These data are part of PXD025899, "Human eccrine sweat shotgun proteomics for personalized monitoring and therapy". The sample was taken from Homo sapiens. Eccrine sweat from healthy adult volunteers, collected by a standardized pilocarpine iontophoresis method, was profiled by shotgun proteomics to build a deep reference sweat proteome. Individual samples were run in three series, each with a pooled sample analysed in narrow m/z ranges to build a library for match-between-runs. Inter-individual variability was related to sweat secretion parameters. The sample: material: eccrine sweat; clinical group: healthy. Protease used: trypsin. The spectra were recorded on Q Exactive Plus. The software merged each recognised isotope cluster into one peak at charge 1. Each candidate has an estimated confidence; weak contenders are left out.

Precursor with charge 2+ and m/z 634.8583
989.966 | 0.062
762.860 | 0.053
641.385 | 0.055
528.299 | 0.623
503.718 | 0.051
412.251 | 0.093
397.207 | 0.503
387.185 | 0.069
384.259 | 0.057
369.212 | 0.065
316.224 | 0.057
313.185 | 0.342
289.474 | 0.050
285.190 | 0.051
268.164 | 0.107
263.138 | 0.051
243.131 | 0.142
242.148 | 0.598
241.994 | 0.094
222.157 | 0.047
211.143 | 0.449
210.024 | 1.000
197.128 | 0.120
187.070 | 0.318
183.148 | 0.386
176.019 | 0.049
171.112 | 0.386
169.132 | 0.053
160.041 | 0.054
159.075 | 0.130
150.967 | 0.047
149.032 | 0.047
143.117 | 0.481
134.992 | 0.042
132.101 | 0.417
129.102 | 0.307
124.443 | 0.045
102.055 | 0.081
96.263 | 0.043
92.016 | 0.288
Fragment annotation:
102.055: immonium E
132.101: y1
143.117: a2
171.112: b2
242.148: b3
243.131: y2-H2O
268.164: PLG internal
285.190: a4
313.185: b4
384.259: a5
387.185: AVTD internal
397.207: PLGE internal
412.251: b5
528.299: y5
641.385: y6
Top candidate: GIAAVTDIPLGEI (99%)
Calculated monoisotopic mass: 1267.7024 Da | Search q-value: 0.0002 | Protein: Acid ceramidase (ASAH1, Q13510) | Taxon: Homo sapiens | Neutral mass: 1267.702 Da | Specificity: one end was not made by the enzyme